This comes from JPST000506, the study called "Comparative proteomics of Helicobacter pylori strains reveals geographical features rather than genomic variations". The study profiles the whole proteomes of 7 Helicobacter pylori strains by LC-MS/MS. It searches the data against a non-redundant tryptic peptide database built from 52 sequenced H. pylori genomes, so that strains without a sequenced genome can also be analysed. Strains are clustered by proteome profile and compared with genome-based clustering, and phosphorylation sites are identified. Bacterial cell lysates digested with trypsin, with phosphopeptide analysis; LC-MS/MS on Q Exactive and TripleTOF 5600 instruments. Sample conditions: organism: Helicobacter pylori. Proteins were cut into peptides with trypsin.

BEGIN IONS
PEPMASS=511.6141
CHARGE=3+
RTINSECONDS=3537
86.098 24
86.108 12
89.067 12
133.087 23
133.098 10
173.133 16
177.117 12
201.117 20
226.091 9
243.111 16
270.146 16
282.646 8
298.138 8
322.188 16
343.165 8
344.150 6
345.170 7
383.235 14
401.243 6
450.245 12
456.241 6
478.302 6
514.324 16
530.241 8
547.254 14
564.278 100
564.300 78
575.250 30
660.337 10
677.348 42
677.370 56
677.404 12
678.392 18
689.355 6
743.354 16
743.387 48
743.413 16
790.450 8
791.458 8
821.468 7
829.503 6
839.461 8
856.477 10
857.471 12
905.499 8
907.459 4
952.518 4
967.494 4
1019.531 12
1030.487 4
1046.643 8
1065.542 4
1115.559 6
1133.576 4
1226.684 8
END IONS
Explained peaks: [(86.098, "Imm-L/I"), (270.146, "b3-H2O"), (282.646, "y4 2+"), (322.188, "y2"), (383.235, "b4-H2O"), (401.243, "b4"), (450.245, "y3"), (514.324, "b5"), (547.254, "y4-NH3"), (564.278, "y4"), (660.337, "y5-NH3"), (677.370, "y5"), (743.387, "b7"), (790.450, "y6"), (791.458, "y6 iso1"), (839.461, "b8-NH3"), (856.477, "b8"), (905.499, "y7"), (952.518, "b9-NH3"), (1019.531, "y8")]
Peptide: LSSLLNDLINQFR, 99%
Modifications: none; Formula: C68H113N19O21; Monoisotopic mass: 1531.8358 Da; Bonds covered: 8 of 12; Residues the ladder does not order: L1-L4, F12-R13